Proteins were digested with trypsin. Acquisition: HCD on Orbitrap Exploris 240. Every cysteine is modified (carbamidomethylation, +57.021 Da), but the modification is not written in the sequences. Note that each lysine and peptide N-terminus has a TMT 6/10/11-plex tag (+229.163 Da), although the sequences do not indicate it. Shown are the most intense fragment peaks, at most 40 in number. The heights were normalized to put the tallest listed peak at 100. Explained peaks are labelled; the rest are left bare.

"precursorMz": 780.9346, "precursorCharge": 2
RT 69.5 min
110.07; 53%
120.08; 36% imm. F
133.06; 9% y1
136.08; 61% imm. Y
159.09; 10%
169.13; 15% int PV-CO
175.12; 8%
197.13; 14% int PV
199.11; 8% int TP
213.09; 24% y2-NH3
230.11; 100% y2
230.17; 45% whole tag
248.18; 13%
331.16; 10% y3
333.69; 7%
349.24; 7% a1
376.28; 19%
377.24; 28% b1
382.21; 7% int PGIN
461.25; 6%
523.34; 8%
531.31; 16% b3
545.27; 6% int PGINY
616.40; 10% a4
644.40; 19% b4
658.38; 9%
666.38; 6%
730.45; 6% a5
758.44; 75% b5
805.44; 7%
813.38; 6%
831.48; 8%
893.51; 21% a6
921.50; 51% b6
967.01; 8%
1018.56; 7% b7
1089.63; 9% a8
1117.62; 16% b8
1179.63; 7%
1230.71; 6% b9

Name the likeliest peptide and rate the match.
1. FPGINYPVLTPN - 99%

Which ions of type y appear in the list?
y1, y2 and y3.

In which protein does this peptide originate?
Hydroxymethylglutaryl-CoA lyase, mitochondrial (Hmgcl, P38060), residues 98 to 109.